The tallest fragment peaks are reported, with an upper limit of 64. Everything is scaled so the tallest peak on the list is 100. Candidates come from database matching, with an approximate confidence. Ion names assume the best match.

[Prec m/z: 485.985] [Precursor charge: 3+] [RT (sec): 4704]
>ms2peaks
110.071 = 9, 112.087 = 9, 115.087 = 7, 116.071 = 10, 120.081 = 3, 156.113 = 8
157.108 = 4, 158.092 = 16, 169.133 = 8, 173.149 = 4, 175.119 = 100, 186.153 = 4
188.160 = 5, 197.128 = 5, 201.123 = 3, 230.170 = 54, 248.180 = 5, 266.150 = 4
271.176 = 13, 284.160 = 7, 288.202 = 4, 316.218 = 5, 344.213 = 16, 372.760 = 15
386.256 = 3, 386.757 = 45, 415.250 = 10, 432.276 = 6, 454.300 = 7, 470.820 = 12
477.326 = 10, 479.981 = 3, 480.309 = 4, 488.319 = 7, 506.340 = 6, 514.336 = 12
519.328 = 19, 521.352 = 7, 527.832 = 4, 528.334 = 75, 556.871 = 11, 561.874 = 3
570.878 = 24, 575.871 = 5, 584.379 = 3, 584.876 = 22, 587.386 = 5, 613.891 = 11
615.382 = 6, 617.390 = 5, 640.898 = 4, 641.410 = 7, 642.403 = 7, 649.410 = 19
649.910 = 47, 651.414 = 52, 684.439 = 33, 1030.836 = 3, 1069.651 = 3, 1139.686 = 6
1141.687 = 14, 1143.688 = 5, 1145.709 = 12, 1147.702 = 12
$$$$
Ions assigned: 112.087 -> imm(R-17) | 157.108 -> y1-18 | 158.092 -> y1-17 | 169.133 -> int PV-28 | 175.119 -> y1 | 197.128 -> int PV | 201.123 -> int SI | 230.170 -> tag ion | 266.150 -> int PVS-18 | 271.176 -> y2-17 | 284.160 -> int PVS | 288.202 -> y2 | 316.218 -> a1 | 344.213 -> b1 | 386.757 -> b3^2 | 415.250 -> b2 | 479.981 -> parent-18^3 | 480.309 -> parent-17^3 | 488.319 -> y4 | 519.328 -> b6-18^2 | 521.352 -> y7^2 | 528.334 -> b6^2 | 556.871 -> y8^2 | 575.871 -> b7-18^2 | 584.876 -> b7^2 | 587.386 -> y5 | 684.439 -> y6
Plausible peptides: {"(+229.16)-NAK(+229.16)PVSILR": "99%"}
Mods: a TMT 6/10/11-plex tag on the N-terminus and a TMT 6/10/11-plex tag on K3; Theoretical neutral mass: 1454.9339 Da; Explained intensity: 57%; Backbone bonds with an ion: 8 of 8; Measured neutral mass: 1454.933 Da

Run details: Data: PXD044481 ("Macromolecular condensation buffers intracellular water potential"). Organism(s): Mus musculus. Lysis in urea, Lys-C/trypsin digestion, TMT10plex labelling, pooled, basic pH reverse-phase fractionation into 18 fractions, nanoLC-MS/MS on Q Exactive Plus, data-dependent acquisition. Conditions of this sample: material: primary lung fibroblasts; tmt channels: control, hypoosmotic, hyperosmotic, low temperature, high temperature (duplicates) mixed in one run. Digestion: trypsin. Fragmentation mode: HCD.